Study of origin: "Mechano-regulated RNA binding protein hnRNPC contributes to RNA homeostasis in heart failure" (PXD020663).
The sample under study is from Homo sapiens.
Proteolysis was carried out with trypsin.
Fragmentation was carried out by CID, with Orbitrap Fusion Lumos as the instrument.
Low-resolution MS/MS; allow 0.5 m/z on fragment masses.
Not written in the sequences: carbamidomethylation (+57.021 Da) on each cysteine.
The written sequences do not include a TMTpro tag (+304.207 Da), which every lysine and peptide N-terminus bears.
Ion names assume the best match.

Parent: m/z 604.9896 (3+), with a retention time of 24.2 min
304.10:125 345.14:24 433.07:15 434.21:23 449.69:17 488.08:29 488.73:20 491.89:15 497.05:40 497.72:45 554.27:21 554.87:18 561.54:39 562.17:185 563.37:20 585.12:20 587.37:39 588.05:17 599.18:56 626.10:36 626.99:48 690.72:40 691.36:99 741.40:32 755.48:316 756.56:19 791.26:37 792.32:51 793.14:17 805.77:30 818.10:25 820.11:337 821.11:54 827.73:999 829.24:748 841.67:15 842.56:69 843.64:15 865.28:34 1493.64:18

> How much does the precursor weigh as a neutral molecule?
1811.947 Da; that is (m/z − 1.00728) times 3.

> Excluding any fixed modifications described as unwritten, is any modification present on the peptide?
Nope.

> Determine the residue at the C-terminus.
That is arginine (R).

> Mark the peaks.
y2 (304.10) | y4 (865.28) | y5^2 (497.72) | y6^2 (561.54) | y7^2 (626.10) | b2 (562.17) | b7^2 (755.48) | y5-18^2 (488.08) | b8^2 or b4 (820.11) | precursor-18^3 (599.18) | b2+i (563.37)

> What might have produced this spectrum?
* QEEEQKEER [99%]

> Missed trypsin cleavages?
Missed after K6; count 1.

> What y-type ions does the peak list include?
y2, y4, y5, y6 and y7.

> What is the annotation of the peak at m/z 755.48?
The m/z 755.48 peak is b7^2, meaning the first 7 residues (QEEEQKE), charge 2+.

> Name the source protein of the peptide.
Myomesin-3 (MYOM3, Q5VTT5), residues 28 to 36.